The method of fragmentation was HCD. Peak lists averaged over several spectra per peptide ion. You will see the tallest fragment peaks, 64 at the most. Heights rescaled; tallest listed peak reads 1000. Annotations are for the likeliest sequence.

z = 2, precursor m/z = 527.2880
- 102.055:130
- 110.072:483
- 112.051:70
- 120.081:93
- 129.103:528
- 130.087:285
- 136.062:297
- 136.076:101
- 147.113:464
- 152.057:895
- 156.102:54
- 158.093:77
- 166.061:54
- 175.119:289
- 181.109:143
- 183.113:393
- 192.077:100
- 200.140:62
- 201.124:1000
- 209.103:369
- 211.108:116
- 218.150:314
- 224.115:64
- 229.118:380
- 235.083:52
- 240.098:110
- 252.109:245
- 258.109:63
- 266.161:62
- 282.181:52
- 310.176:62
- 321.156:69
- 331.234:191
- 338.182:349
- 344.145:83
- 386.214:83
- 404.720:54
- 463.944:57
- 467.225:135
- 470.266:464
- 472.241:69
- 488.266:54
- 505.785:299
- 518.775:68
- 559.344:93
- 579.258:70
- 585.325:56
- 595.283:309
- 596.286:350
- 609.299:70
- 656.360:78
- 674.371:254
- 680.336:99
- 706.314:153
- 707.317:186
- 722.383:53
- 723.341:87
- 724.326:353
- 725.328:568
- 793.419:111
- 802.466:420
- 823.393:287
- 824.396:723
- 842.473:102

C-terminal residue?
The residue is lysine (K).

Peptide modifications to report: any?
Yes, it carries carbamylation on the N-terminus.

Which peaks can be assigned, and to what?
147.113: y1
218.150: y2
331.234: y3
559.344: y5
674.371: y6
802.466: y7
470.266: y8++
252.109: b2
723.341: b6
129.103: y1-H2O
130.087: y1-NH3
200.140: y2-H2O
201.124: y2-NH3
656.360: y6-H2O
706.314: b6-NH3
224.115: a2
518.775: parent-NH3++
344.145: internal-DLD
472.241: internal-KDLD
110.072: immonium H

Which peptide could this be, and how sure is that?
(carb)-AHKDLDLAK
P(correct): 99%

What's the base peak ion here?
Peak at m/z 201.124, assigned y2-NH3: the last 2 residues (AK), charge 1+ after loss of ammonia.

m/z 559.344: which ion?
m/z 559.344 is labelled y5, which refers to the last 5 residues (LDLAK), charge 1+.

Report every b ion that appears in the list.
b2 and b6.